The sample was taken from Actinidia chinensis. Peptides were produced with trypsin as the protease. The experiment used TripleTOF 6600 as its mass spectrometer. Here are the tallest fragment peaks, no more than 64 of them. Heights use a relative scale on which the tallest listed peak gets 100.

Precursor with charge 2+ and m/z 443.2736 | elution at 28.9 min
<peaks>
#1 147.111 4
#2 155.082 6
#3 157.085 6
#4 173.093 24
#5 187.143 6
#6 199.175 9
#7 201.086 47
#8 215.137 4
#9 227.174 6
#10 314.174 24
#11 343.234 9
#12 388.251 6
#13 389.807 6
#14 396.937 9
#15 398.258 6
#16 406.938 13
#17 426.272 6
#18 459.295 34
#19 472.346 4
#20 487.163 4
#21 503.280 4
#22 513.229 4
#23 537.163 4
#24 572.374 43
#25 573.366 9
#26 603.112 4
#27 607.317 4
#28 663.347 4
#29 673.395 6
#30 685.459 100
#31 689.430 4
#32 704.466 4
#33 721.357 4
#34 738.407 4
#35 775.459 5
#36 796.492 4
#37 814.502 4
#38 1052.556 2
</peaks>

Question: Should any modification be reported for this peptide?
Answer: Nope.

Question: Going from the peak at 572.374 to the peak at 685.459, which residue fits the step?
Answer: With a residue mass of 113.084, leucine or isoleucine (L/I) matches the gap of 113.085.

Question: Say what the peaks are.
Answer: 147.111: y1+, 388.251: y3+, 459.295: y4+, 572.374: y5+, 685.459: y6+, 343.234: y6++, 814.502: y7+, 201.086: b2+, 314.174: b3+, 796.492: y7-H2O+, 173.093: a2+, 227.174: int. LL, 426.272: int. LLAQ

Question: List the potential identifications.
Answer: AELLAQLK
How sure: near certain

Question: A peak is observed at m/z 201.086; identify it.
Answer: mz=201.086; ion=b2+; description=the first 2 residues (AE), charge 1+

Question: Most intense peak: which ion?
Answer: You are looking at y6+ at m/z 685.459, which corresponds to the last 6 residues (LLAQLK), charge 1+.

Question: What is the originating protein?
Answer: 60S ribosomal protein L35 (CEY00_Acc32290, A0A2R6P7P1), residues 15 to 22; number of other genes with the same peptide: 1.